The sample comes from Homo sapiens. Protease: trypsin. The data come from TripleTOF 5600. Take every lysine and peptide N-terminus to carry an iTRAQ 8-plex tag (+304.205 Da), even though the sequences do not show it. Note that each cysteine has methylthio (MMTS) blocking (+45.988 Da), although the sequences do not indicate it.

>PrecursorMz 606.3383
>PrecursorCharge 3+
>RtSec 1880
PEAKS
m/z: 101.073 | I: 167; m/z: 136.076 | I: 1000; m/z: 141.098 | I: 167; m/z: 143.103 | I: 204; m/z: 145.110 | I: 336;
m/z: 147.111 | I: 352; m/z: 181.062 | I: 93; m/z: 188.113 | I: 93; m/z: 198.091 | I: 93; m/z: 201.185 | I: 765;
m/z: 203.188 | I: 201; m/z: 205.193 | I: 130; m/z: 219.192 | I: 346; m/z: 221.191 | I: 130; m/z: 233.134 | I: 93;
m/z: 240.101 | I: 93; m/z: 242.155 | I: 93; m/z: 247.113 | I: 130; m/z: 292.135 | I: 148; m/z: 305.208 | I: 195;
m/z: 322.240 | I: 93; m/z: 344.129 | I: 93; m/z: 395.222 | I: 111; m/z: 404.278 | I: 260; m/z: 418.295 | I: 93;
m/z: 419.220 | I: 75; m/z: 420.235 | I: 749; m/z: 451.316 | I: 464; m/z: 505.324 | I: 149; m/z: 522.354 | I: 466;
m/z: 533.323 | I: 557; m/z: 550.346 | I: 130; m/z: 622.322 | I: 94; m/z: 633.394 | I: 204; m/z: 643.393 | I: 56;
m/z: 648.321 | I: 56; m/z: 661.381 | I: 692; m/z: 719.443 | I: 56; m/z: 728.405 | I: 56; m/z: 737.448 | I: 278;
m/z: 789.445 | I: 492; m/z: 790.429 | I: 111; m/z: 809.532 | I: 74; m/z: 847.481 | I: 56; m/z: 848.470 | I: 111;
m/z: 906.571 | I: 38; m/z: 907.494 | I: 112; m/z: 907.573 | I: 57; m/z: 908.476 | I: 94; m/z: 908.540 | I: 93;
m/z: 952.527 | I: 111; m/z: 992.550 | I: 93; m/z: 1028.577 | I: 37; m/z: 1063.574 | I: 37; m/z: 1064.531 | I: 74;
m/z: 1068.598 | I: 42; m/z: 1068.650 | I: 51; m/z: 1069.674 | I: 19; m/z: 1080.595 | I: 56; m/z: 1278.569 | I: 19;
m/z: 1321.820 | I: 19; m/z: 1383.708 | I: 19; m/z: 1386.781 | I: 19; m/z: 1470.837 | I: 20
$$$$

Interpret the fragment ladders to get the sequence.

Precursor (3+) at m/z 606.3383: neutral mass 1815.993 Da.

y series, C-terminal residue first, counted from water plus a proton (19.018):
y1 451.316: +432.298 = K(+304.21)
y2 522.354: +71.038 = A
y4 737.448: +215.094 = maybe N + T, or Q + S; order not shown
y6 1028.577: +291.129 = maybe Q + Y; order not shown
Spacing between the final y ion and MH+: 788.42 = a gap, left open

b ladder from the N-terminus, baseline proton = 1.007:
b1 420.235: +419.228 = D with the terminal +304.21
b2 533.323: +113.088 = L/I
b3 661.381: +128.058 = Q
b4 789.445: +128.064 = Q

From these steps alone: DLQQ<291.129><215.094>AK. L stands for leucine or isoleucine, which have the same mass.

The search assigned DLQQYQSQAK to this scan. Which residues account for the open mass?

- YQ: calculated 291.122, observed 291.129
- SQ: calculated 215.091, observed 215.094
The whole peptide comes to 1815.994 Da, against 1815.993 measured.

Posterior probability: 99%
Ion assignments: imm Y 136.076, b1 420.235, y1 451.316, a2 505.324, y2 522.354, b2 533.323, a3 633.394, b3 661.381, y4-H2O 719.443, y4 737.448, b4 789.445, y5-H2O 847.481, y5-NH3 848.470, y6 1028.577